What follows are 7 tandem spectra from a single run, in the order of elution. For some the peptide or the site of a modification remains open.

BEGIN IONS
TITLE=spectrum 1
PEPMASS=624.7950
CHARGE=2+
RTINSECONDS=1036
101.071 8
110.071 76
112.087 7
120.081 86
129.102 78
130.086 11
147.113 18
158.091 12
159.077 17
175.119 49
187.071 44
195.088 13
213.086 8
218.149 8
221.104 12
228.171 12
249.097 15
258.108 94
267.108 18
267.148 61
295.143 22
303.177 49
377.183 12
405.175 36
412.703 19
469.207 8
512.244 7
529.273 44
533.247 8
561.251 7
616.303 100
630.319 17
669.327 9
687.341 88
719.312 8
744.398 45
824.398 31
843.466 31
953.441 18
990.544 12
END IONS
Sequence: FFEHGTPEQR picked at isotope +1
Assignment confidence: confident, 99%
Molecular formula: C56H78N16O17
Residues whose order the peaks leave open: P7-E8
Explained peaks: 101.071 imm Q; 110.071 imm H; 112.087 imm R-NH3; 120.081 imm F; 158.091 y(1)-NH3; 159.077 GT internal; 175.119 y(1); 195.088 HG internal; 249.097 EH-H2O internal; 258.108 EQ internal; 267.108 EH internal; 267.148 a(2); 295.143 b(2); 303.177 y(2); 412.703 y(7)²⁺; 512.244 y(4)-NH3; 529.273 y(4); 630.319 y(5); 669.327 y(6)-H2O; 687.341 y(6); 719.312 b(6); 824.398 y(7); 953.441 y(8)

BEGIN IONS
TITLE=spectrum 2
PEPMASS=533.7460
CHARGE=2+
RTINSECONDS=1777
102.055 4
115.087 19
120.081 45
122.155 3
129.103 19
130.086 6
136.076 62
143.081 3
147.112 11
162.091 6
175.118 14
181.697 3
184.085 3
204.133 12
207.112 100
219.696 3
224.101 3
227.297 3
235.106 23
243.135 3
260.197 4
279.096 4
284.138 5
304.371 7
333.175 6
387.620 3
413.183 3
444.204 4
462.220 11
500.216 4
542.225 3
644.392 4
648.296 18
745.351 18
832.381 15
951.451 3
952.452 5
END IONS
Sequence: unknown

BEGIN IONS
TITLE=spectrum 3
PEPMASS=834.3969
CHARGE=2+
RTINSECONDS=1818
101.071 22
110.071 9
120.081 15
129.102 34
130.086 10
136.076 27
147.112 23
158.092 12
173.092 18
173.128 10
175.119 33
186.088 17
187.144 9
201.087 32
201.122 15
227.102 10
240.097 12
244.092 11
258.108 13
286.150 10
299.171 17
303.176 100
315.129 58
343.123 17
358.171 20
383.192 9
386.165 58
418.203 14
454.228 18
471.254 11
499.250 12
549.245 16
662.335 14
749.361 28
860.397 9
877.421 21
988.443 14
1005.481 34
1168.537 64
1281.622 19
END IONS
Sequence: AENALYQQSIMDQR picked at isotope +1
Assignment confidence: confident, 99%
Molecular formula: C69H111N21O25S
Residues whose order the peaks leave open: A1-E2, Y6-Q7
Explained peaks: 101.071 imm Q; 136.076 imm Y; 158.092 y(1)-NH3; 173.092 a(2); 173.128 SI-CO internal; 175.119 y(1); 186.088 NA internal; 201.087 b(2); 201.122 SI internal; 244.092 EN internal; 286.150 y(2)-NH3; 299.171 NAL internal; 303.176 y(2); 315.129 b(3); 358.171 a(4); 386.165 b(4); 418.203 y(3); 471.254 a(5); 499.250 b(5); 549.245 y(4); 662.335 y(5); 749.361 y(6); 860.397 y(7)-NH3; 877.421 y(7); 988.443 b(9)-NH3; 1168.537 y(9); 1281.622 y(10)

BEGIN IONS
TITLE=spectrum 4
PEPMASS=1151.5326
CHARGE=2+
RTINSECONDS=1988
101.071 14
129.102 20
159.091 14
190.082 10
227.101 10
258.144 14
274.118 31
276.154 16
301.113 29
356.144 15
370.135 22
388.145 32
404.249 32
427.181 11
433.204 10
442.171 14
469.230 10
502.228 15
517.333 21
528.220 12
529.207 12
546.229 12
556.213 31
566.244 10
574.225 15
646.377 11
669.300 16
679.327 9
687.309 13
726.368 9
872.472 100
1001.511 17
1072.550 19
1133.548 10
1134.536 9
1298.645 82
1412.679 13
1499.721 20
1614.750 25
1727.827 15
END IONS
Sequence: DGQSWLDSNPEAEPEEIKEK picked at isotope +1
Assignment confidence: confident, 99%
Molecular formula: C98H149N25O39
Residues whose order the peaks leave open: D1-Q3, P10-E11, P14-E15, E19-K20
Explained peaks: 101.071 imm Q; 129.102 y(1)-H2O; 159.091 imm W; 227.101 PE internal; 258.144 y(2)-H2O; 274.118 SW internal; 276.154 y(2); 301.113 b(3); 356.144 EPE internal; 370.135 b(4)-H2O; 388.145 b(4); 404.249 y(3); 427.181 PEAE internal; 469.230 PEEI internal; 502.228 SWLD internal; 517.333 y(4); 546.229 a(5); 556.213 b(5)-H2O; 574.225 b(5); 646.377 y(5); 669.300 b(6)-H2O; 687.309 b(6); 726.368 PEEIKE internal; 872.472 y(7); 1001.511 y(8); 1072.550 y(9); 1298.645 y(11); 1412.679 y(12); 1499.721 y(13); 1614.750 y(14); 1727.827 y(15)

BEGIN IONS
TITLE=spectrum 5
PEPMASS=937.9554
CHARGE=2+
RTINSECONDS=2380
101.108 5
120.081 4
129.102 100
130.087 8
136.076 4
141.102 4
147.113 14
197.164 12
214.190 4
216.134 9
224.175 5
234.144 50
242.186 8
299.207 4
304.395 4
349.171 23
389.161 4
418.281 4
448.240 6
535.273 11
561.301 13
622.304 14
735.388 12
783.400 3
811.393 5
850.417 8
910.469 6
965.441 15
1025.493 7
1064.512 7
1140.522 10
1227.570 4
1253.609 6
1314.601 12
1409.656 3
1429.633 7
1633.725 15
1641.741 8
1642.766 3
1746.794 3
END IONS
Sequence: KIGFDSYVDDLSSVDSK
Assignment confidence: leaning, 75%
Explained peaks: 101.108 a(1); 120.081 imm F; 129.102 y(1)-H2O; 130.087 y(1)-NH3; 136.076 imm Y; 147.113 y(1); 214.190 a(2); 216.134 y(2)-H2O; 224.175 b(2)-H2O; 234.144 y(2); 242.186 b(2); 299.207 b(3); 349.171 y(3); 448.240 y(4); 535.273 y(5); 561.301 b(5); 622.304 y(6); 735.388 y(7); 783.400 a(7); 811.393 b(7); 850.417 y(8); 910.469 b(8); 965.441 y(9); 1025.493 b(9); 1064.512 y(10); 1140.522 b(10); 1227.570 y(11); 1253.609 b(11); 1314.601 y(12); 1409.656 b(13)-H2O; 1429.633 y(13); 1633.725 y(15); 1641.741 b(15); 1746.794 y(16)

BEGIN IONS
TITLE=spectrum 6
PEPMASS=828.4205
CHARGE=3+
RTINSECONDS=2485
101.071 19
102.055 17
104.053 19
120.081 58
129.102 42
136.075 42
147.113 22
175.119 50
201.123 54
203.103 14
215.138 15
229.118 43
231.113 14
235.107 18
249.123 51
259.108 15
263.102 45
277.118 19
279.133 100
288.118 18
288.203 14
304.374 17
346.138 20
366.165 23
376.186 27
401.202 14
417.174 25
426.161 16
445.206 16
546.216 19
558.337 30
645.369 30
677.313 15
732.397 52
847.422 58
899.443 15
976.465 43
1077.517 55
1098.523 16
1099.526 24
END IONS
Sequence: EFSAELIKGESTLTEDSSGNVLR picked at isotope +1
Assignment confidence: fairly confident, 90%
Molecular formula: C105H172N28O41
Residues whose order the peaks leave open: E1-F2, S3-L6, I7-L13, G19-V21
Explained peaks: 102.055 a(1); 120.081 imm F; 175.119 y(1); 215.138 TL internal; 235.107 FS internal; 249.123 a(2); 259.108 b(2)-H2O; 277.118 b(2); 288.118 SAE internal; 288.203 y(2); 346.138 b(3)-H2O; 401.202 SAEL internal; 417.174 b(4)-H2O; 546.216 b(5)-H2O; 558.337 y(5); 645.369 y(6); 677.313 b(6); 732.397 y(7); 847.422 y(8); 976.465 y(9); 1077.517 y(10)

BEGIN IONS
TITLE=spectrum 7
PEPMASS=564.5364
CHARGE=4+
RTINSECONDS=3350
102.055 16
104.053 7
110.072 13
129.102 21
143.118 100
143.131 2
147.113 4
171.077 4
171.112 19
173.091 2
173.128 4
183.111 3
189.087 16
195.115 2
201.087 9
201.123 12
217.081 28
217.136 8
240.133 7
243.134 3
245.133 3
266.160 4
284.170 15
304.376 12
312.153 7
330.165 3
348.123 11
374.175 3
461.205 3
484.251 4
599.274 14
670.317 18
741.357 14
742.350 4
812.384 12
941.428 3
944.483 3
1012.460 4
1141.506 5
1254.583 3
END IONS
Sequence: unknown

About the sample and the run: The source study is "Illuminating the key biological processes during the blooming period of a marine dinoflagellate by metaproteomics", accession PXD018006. The sample under study is from Prorocentrum donghaiense. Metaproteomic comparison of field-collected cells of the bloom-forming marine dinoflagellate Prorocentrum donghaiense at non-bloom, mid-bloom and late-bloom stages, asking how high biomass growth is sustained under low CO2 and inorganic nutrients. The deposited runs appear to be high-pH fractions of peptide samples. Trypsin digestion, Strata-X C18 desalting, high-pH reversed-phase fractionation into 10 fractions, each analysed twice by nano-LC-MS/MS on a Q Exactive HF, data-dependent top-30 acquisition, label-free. Conditions of this sample: material: cells (field phytoplankton); setting: coastal sea, dinoflagellate bloom area; extract: tryptic peptides, high-pH reversed-phase fraction. Digestion of the proteins employed trypsin. Spectra from Q Exactive HF, fragmentation method HCD.